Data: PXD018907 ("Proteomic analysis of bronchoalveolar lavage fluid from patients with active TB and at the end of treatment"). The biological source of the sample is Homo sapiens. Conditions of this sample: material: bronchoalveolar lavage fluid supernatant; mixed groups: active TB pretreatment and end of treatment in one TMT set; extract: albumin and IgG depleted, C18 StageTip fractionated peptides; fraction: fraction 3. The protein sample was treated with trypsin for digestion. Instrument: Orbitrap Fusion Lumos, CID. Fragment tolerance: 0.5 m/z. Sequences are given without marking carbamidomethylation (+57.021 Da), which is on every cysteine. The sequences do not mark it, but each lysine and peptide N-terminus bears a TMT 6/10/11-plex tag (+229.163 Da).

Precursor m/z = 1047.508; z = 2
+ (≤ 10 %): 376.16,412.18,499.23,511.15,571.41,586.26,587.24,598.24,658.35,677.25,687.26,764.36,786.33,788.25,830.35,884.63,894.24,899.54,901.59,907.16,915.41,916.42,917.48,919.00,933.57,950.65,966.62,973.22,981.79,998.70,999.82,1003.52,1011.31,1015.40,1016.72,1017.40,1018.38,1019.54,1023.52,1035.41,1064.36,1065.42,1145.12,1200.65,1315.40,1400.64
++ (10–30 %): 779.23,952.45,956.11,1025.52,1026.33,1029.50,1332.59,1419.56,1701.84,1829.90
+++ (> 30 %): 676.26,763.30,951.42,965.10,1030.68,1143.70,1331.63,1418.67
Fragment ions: 676.26: y5, 763.30: y6, 894.24: y7, 951.42: y8, 1064.36: y9, 571.41: b3, 830.35: b6, 901.59: b7, 1030.68: b8, 1143.70: b9, 1200.65: b10, 1331.63: b11, 1418.67: b12, 1701.84: b14, 1829.90: b15, 376.16: y3-NH3, 658.35: y5-H2O, 1400.64: b12-H2O, 677.25: y5 M+1, 764.36: y6 M+1, 952.45: y8 M+1, 1065.42: y9 M+1, 1332.59: b11 M+1, 1419.56: b12 M+1
Leading candidate: IVEGSDAEIGMSPWQVM[+15.9949]
Conf.: 0.99
Theoretical neutral mass: 2093.0012 Da | Intensity explained: 61% | Bonds covered: 10 of 16 | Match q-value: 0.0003 | Protein: Prothrombin (F2, P00734) | Organism: Homo sapiens | Precursor neutral mass: 2093.001 Da